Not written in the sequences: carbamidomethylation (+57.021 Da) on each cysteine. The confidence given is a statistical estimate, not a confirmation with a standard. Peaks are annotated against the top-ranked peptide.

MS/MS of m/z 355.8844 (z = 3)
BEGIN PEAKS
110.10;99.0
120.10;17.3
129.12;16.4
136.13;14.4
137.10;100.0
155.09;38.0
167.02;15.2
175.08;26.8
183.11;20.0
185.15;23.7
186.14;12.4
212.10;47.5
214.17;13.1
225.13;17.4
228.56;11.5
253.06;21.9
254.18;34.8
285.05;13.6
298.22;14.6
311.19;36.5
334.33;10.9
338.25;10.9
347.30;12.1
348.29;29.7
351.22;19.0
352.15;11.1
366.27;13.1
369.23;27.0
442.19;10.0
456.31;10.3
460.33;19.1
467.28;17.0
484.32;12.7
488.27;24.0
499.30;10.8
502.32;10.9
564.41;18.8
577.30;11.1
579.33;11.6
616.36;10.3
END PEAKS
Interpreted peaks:
- 110.10: Imm-H
- 137.10: y1-H2O+
- 155.09: y1+
- 183.11: b3++
- 254.18: y2+
- 347.30: b3-H2O+
- 351.22: y6++
- 456.31: b8++ or y8-H2O++
- 467.28: y4+
- 502.32: b4+
- 564.41: y5+
Best match: K[+8.0142]LDHPNVVK[+8.0142]
Estimated confidence: 0.99
Not ruled out: none close
PTMs: a heavy SILAC label on K1 and a heavy SILAC label on K9; Formula: C35[13C]12H80N10[15N]4O13; Bonds covered: 5 of 8; Source protein: Calcium/calmodulin-dependent protein kinase kinase 2 (CAMKK2, Q96RR4); Residues: 242-250; Species: Homo sapiens; Neutral mass: 1064.631 Da; Stretches of unproven order: K1-D3, N6-V7

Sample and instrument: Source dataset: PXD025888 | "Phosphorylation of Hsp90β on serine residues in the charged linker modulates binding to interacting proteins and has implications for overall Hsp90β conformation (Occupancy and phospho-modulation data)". Organism: Homo sapiens. MS used: Orbitrap Fusion. Fragments were measured at unit resolution, so match them within 0.5 m/z.